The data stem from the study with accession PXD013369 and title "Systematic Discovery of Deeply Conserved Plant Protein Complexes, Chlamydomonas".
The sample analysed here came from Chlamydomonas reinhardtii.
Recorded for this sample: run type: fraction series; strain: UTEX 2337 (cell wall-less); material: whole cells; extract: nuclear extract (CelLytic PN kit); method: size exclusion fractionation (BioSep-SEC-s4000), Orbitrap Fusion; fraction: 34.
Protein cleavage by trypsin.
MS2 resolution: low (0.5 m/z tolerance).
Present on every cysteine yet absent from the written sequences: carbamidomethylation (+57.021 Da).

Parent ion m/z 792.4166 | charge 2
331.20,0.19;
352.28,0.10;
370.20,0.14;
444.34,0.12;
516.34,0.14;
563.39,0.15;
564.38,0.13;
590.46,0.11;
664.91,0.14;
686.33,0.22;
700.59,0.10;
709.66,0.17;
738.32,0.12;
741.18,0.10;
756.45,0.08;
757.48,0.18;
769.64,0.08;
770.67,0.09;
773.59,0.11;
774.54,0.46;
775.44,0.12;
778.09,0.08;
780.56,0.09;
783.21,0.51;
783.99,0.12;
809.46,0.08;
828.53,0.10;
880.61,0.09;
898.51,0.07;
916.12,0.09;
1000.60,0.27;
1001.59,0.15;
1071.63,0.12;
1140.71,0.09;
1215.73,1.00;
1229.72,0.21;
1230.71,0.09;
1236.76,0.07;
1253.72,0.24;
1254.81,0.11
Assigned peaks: 331.20 (y(3)+), 444.34 (y(4)+), 664.91 (y(15)++), 686.33 (y(7)+), 700.59 (y(16)++), 756.45 (b(9)+), 757.48 (y(8)+), 783.21 (parent-H2O++), 809.46 (b(10)-H2O+), 828.53 (y(9)+), 898.51 (b(11)+), 1000.60 (y(11)+), 1001.59 (y(11)+ 13C), 1071.63 (y(12)+), 1140.71 (b(14)+), 1229.72 (y(14)+), 1230.71 (y(14)+ 13C), 1236.76 (b(15)-NH3+), 1253.72 (b(15)+), 1254.81 (b(15)+ 13C)
Best match: LAAVGTAGDAAGGQLPSK
Match confidence: 99%
Modifications: none
Bonds covered: 10 of 17
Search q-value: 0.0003
Organism: Chlamydomonas reinhardtii
Precursor neutral mass: 1582.819 Da
Stretches of unproven order: L1-A2, G5-T6, G8-D9, G12-Q14, P16-K18